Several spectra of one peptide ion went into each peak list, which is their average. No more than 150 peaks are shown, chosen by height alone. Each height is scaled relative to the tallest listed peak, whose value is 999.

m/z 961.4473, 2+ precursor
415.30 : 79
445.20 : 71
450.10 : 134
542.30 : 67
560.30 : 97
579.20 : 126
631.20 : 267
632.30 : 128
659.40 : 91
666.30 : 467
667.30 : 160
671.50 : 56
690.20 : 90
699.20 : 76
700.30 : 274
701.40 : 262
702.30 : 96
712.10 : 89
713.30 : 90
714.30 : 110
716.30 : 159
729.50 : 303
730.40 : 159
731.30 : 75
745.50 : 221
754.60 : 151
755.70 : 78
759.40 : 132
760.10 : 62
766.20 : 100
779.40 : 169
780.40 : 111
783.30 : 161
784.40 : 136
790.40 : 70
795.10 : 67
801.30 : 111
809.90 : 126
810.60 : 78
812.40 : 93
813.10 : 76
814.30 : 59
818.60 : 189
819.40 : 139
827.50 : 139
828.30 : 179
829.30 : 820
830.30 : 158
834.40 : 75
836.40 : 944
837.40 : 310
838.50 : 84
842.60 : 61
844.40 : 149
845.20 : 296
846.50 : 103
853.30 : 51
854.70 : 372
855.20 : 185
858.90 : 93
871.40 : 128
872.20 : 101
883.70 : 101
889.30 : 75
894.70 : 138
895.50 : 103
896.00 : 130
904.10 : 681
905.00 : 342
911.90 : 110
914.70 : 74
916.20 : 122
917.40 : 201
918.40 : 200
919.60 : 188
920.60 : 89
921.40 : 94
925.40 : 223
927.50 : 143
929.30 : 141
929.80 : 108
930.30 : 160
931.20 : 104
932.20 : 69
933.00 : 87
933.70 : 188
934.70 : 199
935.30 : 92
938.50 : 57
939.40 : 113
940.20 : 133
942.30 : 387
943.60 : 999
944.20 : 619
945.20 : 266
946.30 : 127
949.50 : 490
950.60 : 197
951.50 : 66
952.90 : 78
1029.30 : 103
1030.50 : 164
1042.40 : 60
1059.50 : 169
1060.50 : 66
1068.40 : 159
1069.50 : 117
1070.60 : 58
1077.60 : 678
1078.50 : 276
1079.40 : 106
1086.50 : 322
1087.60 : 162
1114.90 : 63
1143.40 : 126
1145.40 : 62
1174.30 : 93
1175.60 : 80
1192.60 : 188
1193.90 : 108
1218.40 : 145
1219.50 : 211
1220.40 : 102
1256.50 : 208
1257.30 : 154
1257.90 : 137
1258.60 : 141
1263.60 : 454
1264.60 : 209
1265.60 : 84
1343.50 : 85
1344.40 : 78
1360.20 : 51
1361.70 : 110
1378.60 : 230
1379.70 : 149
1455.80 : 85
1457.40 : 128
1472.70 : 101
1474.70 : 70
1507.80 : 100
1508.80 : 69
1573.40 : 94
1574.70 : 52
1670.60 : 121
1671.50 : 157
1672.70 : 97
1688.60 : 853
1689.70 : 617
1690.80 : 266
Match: DVAEEDADKLGLSETDSK
Estimated confidence: 0.99
Molecular formula: C78H128N20O36; Theoretical neutral mass: 1920.8800 Da; Protein: Ral GTPase-activating protein subunit alpha-2 (Ralgapa2, P86411); Organism: Rattus norvegicus
Peak identities:
b4: 415.30
y4: 450.10
y5: 579.20
b6: 659.40
y6: 666.30
y6 M+1: 667.30
y14^2: 754.60
y7: 779.40
y8: 836.40
y8 M+1: 837.40
y16^2: 854.70
y17^2: 904.10
y9: 949.50
y9 M+1: 950.60
y10: 1077.60
y10 M+1: 1078.50
b10: 1086.50
b10 M+1: 1087.60
y11-17: 1175.60
y11: 1192.60
y12: 1263.60
y12 M+1: 1264.60
y13: 1378.60
y13 M+1: 1379.70
b14: 1472.70
y14: 1507.80
y14 M+1: 1508.80

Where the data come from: Taxon: Rattus norvegicus. How were the ions fragmented? By CID. Fragment tolerance: 0.5 m/z.